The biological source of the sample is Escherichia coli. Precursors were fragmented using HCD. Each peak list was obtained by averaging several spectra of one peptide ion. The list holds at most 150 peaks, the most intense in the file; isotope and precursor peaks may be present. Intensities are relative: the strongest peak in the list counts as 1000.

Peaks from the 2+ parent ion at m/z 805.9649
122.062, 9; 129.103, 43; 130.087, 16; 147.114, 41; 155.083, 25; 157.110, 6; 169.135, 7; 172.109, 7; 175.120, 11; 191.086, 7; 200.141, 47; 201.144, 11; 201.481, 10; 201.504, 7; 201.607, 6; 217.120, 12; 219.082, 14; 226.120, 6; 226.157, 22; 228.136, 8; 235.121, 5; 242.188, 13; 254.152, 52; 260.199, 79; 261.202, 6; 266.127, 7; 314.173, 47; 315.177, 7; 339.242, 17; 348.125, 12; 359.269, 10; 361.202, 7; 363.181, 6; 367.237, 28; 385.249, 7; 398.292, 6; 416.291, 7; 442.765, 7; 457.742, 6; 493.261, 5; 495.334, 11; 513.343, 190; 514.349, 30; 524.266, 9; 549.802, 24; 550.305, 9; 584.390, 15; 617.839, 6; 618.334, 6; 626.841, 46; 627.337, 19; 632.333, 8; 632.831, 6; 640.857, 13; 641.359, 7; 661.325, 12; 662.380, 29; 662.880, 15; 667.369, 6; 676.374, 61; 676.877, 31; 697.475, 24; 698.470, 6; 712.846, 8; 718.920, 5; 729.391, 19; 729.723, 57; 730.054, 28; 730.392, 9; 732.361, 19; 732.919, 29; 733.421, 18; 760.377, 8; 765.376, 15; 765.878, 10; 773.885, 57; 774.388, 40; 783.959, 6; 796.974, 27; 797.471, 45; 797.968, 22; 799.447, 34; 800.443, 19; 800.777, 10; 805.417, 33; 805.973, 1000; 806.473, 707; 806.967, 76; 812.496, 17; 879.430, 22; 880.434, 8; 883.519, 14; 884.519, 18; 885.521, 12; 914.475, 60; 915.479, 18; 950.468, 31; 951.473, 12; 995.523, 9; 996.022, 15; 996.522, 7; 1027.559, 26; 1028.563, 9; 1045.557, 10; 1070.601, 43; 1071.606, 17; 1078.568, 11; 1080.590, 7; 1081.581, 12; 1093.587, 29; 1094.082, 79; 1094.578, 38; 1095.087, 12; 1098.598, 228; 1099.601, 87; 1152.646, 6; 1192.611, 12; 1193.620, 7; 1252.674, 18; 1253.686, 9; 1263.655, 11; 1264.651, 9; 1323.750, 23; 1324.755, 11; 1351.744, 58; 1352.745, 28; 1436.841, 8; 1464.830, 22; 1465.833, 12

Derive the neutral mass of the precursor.
Neutral mass: 1609.915 Da; formula: (m/z − 1.00728) × 2.

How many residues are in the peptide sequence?
Length: 15 residues.

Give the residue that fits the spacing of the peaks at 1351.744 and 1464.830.
That is a gap of 113.086, so it matches leucine or isoleucine (L/I) (residue mass 113.084).

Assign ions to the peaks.
147.114	y1
260.199	y2
359.269	y3
416.291	y4
513.343	y5
697.475	y7
812.496	y8
398.292	b3
799.447	b7
914.475	b8
457.742	b8++
1027.559	b9
1098.598	b10
549.802	b10++
1252.674	b12
626.841	b12++
1351.744	b13
676.374	b13++
1464.830	b14
732.919	b14++
129.103	y1-H2O
130.087	y1-NH3
242.188	y2-H2O
718.920	y14-H2O++
1080.590	b10-H2O
1081.581	b10-NH3
617.839	b12-H2O++
1070.601	a10
1323.750	a13
1436.841	a14
796.974	precursor-H2O++
805.973	precursor++
155.083	int PG
226.120	int APG
254.152	int PGV
367.237	int PGVL
261.202	y2 isotope
514.349	y5 isotope
550.305	b10++ isotope
618.334	b12-H2O++ isotope
627.337	b12++ isotope
676.877	b13++ isotope
698.470	y7 isotope
733.421	b14++ isotope
797.471	precursor-H2O++ isotope
797.968	precursor-H2O++ 2nd isotope
800.443	b7 isotope
806.473	precursor++ isotope
806.967	precursor++ 2nd isotope
915.479	b8 isotope
1028.563	b9 isotope
1071.606	a10 isotope
1099.601	b10 isotope
1253.686	b12 isotope
1324.755	a13 isotope
1352.745	b13 isotope
1465.833	b14 isotope

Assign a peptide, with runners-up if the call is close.
RKITQGDDLAPGVLK (very strong, 99%)

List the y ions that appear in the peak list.
y1, y2, y3, y4, y5, y7 and y8.

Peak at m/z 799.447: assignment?
The peak at m/z 799.447 belongs to b7, i.e. the first 7 residues (RKITQGD), charge 1+.